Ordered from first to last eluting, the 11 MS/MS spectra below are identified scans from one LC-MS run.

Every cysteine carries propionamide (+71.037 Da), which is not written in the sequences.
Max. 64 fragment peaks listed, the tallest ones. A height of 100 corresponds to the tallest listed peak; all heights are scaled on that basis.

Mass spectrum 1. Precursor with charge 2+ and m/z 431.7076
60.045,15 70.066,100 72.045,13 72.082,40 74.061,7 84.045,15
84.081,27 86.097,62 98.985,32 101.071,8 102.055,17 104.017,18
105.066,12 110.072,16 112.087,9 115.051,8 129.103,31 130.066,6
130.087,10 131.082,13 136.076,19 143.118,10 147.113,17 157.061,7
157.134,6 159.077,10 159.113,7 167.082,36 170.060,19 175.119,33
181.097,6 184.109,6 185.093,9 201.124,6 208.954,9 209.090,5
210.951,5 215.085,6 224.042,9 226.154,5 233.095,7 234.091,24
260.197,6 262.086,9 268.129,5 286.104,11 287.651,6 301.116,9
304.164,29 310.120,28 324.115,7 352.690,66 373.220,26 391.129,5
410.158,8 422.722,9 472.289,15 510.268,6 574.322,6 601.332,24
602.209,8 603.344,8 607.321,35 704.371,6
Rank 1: SCEVPTR, probable
Protein match: Complement decay-accelerating factor (CD55, P08174)
Order not shown by the fragments: S1-C2, P5-T6
Fragment assignments: 175.119 y1, 373.220 y3, 472.289 y4, 601.332 y5, 262.086 b2, 391.129 b3, 60.045 a1, 234.091 a2, 70.066 P immonium, 72.082 V immonium, 74.061 T immonium, 84.045 E-H2O immonium, 102.055 E immonium, 112.087 R-NH3 immonium

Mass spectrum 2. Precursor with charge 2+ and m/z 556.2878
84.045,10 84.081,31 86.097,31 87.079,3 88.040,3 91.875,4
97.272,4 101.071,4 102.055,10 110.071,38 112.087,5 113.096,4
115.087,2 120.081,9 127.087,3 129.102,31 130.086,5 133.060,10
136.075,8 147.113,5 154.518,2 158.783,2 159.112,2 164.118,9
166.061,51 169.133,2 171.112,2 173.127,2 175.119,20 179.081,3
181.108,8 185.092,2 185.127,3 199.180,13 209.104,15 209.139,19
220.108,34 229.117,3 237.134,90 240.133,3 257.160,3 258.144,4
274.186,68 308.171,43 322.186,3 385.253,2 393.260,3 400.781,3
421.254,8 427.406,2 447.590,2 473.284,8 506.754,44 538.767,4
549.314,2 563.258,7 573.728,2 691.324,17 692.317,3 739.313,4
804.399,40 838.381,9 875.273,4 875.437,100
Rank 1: VHAIQCDVR, secure
Protein match: 2,4-dienoyl-CoA reductase [(3E)-enoyl-CoA-producing], mitochondrial (DECR1, Q16698)
Order not shown by the fragments: C6-D7
Fragment assignments: 175.119 y1, 274.186 y2, 563.258 y4, 691.324 y5, 804.399 y6, 875.437 y7, 506.754 y8^2+, 237.134 b2, 308.171 b3, 421.254 b4, 549.314 b5, 838.381 b7, 257.160 y2-NH3, 209.139 a2, 393.260 a4, 181.108 int(HA-CO), 185.127 int(AI), 209.104 int(HA), 322.186 int(HAI), 84.045 Q-NH3 immonium, 86.097 L/I immonium, 88.040 D immonium, 101.071 Q immonium, 110.071 H immonium, 112.087 R-NH3 immonium

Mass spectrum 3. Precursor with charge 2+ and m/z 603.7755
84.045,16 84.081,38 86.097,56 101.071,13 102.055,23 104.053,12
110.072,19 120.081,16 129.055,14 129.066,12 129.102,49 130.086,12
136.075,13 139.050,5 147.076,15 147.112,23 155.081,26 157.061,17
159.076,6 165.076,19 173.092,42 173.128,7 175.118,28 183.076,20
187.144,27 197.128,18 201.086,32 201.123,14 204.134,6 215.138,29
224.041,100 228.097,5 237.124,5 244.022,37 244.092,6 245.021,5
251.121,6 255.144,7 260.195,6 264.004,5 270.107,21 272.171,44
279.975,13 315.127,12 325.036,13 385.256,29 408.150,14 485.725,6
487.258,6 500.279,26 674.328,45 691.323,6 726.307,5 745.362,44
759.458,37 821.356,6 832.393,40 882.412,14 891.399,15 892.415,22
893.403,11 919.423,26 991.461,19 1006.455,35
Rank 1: EASSSACDLPR, secure
Protein match: 2-aminoethanethiol dioxygenase (ADO, Q96SZ5)
Order not shown by the fragments: E1-A2
Fragment assignments: 175.118 y1, 272.171 y2, 385.256 y3, 500.279 y4, 674.328 y5, 745.362 y6, 832.393 y7, 919.423 y8, 1006.455 y9, 201.086 b2, 255.144 y2-NH3, 183.076 b2-H2O, 270.107 b3-H2O, 102.055 a1, 173.092 a2, 84.045 E-H2O immonium, 86.097 L/I immonium

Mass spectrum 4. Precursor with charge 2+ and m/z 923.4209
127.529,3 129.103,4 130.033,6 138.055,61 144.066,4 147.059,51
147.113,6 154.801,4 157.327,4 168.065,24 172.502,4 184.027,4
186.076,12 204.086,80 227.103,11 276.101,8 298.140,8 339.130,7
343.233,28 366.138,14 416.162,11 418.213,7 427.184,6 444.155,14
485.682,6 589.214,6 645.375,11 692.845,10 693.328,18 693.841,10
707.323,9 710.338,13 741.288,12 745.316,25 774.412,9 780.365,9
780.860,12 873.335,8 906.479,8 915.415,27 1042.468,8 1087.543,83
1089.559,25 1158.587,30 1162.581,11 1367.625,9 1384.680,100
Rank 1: EGTCPEAPTDECKPVK, probable
Protein match: Serotransferrin (TF, P02787)
Order not shown by the fragments: E1-C4, P5-E6, P8-D10, C12-K13, P14-V15
Fragment assignments: 147.113 y1, 343.233 y3, 645.375 y5, 774.412 y6, 1087.543 y9, 1158.587 y10, 1384.680 y12, 692.845 y12^2+, 129.103 y1-H2O, 444.155 b4-H2O, 741.288 b7-H2O, 298.140 int(PEA), 745.316 int(PTDECK)

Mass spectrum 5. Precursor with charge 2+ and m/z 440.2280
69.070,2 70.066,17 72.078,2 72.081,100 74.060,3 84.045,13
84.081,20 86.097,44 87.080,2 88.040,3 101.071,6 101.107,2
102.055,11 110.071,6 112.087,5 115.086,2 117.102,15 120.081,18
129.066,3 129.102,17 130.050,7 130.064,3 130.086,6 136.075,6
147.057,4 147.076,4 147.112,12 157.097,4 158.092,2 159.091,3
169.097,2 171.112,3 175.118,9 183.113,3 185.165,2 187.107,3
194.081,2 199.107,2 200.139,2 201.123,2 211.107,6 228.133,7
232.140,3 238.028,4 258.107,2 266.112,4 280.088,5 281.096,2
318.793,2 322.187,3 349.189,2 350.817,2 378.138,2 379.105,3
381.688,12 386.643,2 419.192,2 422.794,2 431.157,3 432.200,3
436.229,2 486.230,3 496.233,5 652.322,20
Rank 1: VQGVCFR, probable
Protein match: Acylphosphatase-2 (ACYP2, P14621)
Order not shown by the fragments: V1-Q2, G3-V4
Fragment assignments: 175.118 y1, 322.187 y2, 496.233 y3, 652.322 y5, 228.133 b2, 158.092 y1-NH3, 211.107 b2-NH3, 200.139 a2, 72.081 V immonium, 84.045 Q-NH3 immonium, 101.071 Q immonium, 112.087 R-NH3 immonium, 120.081 F immonium

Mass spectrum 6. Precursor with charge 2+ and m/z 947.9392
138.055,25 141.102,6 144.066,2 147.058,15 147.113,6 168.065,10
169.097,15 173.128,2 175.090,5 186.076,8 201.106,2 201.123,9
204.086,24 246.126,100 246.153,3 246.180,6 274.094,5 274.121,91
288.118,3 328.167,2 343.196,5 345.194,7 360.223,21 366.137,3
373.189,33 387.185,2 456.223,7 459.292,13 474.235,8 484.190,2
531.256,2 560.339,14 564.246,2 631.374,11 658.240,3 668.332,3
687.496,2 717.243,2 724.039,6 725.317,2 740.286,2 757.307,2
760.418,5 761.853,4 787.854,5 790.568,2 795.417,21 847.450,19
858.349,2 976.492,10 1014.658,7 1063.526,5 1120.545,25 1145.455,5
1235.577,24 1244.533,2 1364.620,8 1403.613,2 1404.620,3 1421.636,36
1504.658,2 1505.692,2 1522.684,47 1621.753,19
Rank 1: CVVTGEDGSESEATVNVK, secure
Protein match: Neural cell adhesion molecule 1 (NCAM1, P13591)
Order not shown by the fragments: C1-V2
Fragment assignments: 147.113 y1, 246.180 y2, 360.223 y3, 459.292 y4, 560.339 y5, 631.374 y6, 760.418 y7, 847.450 y8, 976.492 y9, 1063.526 y10, 1120.545 y11, 1235.577 y12, 1364.620 y13, 1421.636 y14, 1522.684 y15, 761.853 y15^2+, 1621.753 y16, 274.121 b2, 373.189 b3, 474.235 b4, 531.256 b5, 343.196 y3-NH3, 1403.613 y14-H2O, 1404.620 y14-NH3, 1504.658 y15-H2O, 456.223 b4-H2O, 147.058 a1, 246.126 a2, 345.194 a3, 173.128 int(VT-CO), 201.123 int(VT), 288.118 int(TGE), 387.185 int(VTGE)

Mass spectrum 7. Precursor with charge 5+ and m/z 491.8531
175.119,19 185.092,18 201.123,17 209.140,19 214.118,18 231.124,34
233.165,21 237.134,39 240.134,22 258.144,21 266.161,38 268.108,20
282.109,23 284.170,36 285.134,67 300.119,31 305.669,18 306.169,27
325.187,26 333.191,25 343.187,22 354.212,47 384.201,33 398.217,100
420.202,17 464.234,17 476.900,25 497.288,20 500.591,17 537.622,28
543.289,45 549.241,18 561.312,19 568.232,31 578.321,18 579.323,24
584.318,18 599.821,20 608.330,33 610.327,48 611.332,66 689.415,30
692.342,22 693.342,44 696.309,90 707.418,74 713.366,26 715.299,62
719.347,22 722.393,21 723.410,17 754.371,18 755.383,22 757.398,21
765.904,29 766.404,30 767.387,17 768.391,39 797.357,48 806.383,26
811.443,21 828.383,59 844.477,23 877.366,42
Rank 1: LFHVSEDPSDLNEKHPNLVHK, secure
Protein match: Glycogen debranching enzyme (AGL, P35573)
Order not shown by the fragments: L1-H3, D10-L11, N12-K14, P16-V19, H20-K21
Fragment assignments: 284.170 y2, 707.418 y6, 354.212 y6^2+, 844.477 y7, 608.330 y10^2+, 722.393 y12^2+, 765.904 y13^2+, 543.289 y14^3+, 398.217 b3, 497.288 b4, 584.318 b5, 713.366 b6, 828.383 b7, 806.383 b14^2+, 266.161 y2-H2O, 599.821 y10-NH3^2+, 757.398 y13-NH3^2+, 233.165 a2, 282.109 int(DPS-H2O), 300.119 int(DPS), 325.187 int(PNL), 384.201 int(FHV), 561.312 int(PNLVH), 766.404 y13^2+ iso1
Likely interfering peptide: WTFEACR (2+, m/z 492.22): 175.119 y1, 420.202 y3, 549.241 y4, 696.309 y5, 797.357 y6

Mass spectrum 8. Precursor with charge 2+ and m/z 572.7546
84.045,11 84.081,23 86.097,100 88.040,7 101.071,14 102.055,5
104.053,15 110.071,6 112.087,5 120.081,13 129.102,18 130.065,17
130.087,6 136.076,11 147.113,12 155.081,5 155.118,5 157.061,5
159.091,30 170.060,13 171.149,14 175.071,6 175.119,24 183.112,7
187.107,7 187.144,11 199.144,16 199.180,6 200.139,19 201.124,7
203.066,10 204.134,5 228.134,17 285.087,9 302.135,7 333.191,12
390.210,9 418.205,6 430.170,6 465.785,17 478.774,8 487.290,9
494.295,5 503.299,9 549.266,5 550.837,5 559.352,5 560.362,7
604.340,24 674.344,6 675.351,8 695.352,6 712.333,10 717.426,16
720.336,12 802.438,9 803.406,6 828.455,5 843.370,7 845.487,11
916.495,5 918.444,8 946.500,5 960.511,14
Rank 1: SDVMYTDWK, secure
Protein match: Alpha-1-acid glycoprotein 2 (ORM2, P19652)
Order not shown by the fragments: S1-D2, T6-D7
Fragment assignments: 147.113 y1, 333.191 y2, 549.266 y4, 712.333 y5, 843.370 y6, 203.066 b2, 302.135 b3, 129.102 y1-H2O, 130.087 y1-NH3, 175.071 a2, 84.081 K-NH3 immonium, 88.040 D immonium, 104.053 M immonium, 136.076 Y immonium, 159.091 W immonium

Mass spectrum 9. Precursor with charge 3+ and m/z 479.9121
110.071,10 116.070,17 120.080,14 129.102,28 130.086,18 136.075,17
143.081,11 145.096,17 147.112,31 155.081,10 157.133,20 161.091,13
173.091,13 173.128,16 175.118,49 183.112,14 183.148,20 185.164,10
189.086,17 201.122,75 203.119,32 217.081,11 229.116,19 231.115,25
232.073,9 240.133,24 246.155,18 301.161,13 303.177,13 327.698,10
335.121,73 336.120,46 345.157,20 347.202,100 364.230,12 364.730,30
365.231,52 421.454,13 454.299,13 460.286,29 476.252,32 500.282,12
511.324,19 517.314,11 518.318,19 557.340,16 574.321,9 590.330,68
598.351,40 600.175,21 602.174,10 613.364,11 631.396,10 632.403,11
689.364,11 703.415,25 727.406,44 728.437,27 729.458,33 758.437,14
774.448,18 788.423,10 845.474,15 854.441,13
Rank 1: STSESTAALGCLVK, probable
Order not shown by the fragments: S1-T2, S3-A7, G10-V13
Fragment assignments: 147.112 y1, 590.330 y5, 703.415 y6, 774.448 y7, 189.086 b2, 129.102 y1-H2O, 130.086 y1-NH3, 161.091 a2
Likely interfering peptide: LRETLNISGPPLK (3+, m/z 479.95): 454.299 y4, 500.282 b4, 511.324 y5, 598.351 y6, 613.364 b5, 727.406 b6

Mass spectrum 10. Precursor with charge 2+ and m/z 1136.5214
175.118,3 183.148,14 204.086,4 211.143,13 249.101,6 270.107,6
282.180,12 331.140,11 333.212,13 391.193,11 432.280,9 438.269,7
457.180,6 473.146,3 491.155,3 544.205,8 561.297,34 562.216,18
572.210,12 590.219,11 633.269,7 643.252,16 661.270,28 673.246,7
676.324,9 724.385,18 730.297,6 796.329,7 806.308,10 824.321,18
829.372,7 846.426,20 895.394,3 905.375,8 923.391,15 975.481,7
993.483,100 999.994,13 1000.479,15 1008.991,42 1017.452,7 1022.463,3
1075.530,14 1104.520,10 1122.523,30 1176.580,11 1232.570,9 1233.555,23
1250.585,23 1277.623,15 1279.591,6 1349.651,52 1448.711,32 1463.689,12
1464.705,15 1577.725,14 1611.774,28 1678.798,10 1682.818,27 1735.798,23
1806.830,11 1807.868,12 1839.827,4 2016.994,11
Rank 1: DGSCGVAYVVQEPGDYEVSVK, secure
Protein match: Filamin-A (FLNA, P21333)
Order not shown by the fragments: D1-G5, P13-D15, Y16-E17, S19-K21
Fragment assignments: 333.212 y3, 432.280 y4, 724.385 y6, 993.483 y9, 1122.523 y10, 1250.585 y11, 1349.651 y12, 1448.711 y13, 1611.774 y14, 1682.818 y15, 491.155 b5, 590.219 b6, 824.321 b8, 923.391 b9, 1022.463 b10, 975.481 y9-H2O, 1104.520 y10-H2O, 1232.570 y11-H2O, 1233.555 y11-NH3, 473.146 b5-H2O, 572.210 b6-H2O, 643.252 b7-H2O, 806.308 b8-H2O, 905.375 b9-H2O, 796.329 a8, 895.394 a9, 270.107 int(PGD), 331.140 int(CGV), 391.193 int(GVAY), 562.216 int(PGDYE)

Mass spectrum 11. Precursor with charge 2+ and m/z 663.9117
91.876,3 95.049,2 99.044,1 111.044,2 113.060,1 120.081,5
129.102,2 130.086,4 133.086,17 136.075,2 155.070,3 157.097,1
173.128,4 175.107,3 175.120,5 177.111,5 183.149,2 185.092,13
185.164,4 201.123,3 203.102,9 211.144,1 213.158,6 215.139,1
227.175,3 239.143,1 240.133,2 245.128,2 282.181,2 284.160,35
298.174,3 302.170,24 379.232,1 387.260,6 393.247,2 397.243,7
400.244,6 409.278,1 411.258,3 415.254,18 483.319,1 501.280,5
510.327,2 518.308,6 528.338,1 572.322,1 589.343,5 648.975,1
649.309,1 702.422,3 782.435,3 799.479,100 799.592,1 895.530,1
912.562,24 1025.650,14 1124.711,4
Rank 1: TTVILPLAPFVR, secure
Protein match: Neural cell adhesion molecule L1-like protein (CHL1, O00533)
Order not shown by the fragments: P9-V11
Fragment assignments: 175.120 y1, 518.308 y4, 589.343 y5, 702.422 y6, 799.479 y7, 400.244 y7^2+, 912.562 y8, 1025.650 y9, 1124.711 y10, 203.102 b2, 302.170 b3, 415.254 b4, 528.338 b5, 501.280 y4-NH3, 572.322 y5-NH3, 895.530 y8-NH3, 185.092 b2-H2O, 284.160 b3-H2O, 397.243 b4-H2O, 510.327 b5-H2O, 175.107 a2, 387.260 a4, 173.128 int(TV-CO), 183.149 int(LP-CO), 185.164 int(VI-CO), 201.123 int(TV), 211.144 int(LP), 213.158 int(VI), 227.175 int(IL), 245.128 int(PF), 282.181 int(PLA), 379.232 int(PLAP), 120.081 F immonium

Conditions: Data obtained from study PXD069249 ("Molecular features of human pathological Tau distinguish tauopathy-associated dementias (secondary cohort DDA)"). Origin (species): Homo sapiens. Conditions of this sample: material: brain tissue, Brodmann area 39; extract: sarkosyl-insoluble fraction; clinical group: Pick's disease. Protein digestion was performed with trypsin. Fragment spectra were generated by HCD and measured on Q Exactive HF.